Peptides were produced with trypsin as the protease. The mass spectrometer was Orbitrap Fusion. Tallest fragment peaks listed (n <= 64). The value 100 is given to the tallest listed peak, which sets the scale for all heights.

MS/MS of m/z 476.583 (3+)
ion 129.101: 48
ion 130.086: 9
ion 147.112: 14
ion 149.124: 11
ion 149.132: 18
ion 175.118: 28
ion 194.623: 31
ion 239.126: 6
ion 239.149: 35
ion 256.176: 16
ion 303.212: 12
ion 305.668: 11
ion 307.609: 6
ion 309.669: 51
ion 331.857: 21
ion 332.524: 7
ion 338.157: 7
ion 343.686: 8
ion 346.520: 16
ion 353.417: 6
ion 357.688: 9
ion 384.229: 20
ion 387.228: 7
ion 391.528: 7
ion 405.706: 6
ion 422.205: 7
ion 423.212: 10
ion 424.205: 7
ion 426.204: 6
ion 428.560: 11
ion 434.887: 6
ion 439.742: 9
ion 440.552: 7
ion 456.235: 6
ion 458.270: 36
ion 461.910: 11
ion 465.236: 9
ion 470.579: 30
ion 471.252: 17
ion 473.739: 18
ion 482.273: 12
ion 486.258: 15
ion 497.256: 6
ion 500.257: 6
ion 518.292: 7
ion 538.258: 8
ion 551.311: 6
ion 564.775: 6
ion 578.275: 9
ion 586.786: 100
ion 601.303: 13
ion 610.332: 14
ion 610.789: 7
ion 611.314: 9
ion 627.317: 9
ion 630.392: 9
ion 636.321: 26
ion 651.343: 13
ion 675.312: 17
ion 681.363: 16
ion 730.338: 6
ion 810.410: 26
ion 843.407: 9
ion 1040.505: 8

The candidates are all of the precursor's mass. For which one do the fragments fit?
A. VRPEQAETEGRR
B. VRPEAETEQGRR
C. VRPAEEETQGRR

It is A, VRPEQAETEGRR. b and y ions matched: 16 for A, 9 for B and 7 for C.

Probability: 0.99
What each peak is: y10^2+ (586.786), y5^2+ (309.669), b2-NH3 (239.149), y3^2+ (194.623), precursor-H2O^3+ (470.579), y1 (175.118), b7 (810.410), y8^2+ (473.739), b6 (681.363), b2 (256.176), b5 (610.332), y5-NH3 (601.303), b4 (482.273), b5^2+ (305.668), b4-NH3 (465.236), b11^2+ (627.317), y10-NH3^2+ (578.275), b9 (1040.505), y9^2+ (538.258), y10^3+ (391.528), y6-NH3 (730.338), y4-NH3 (500.257), b7^2+ (405.706), b8^2+ (456.235)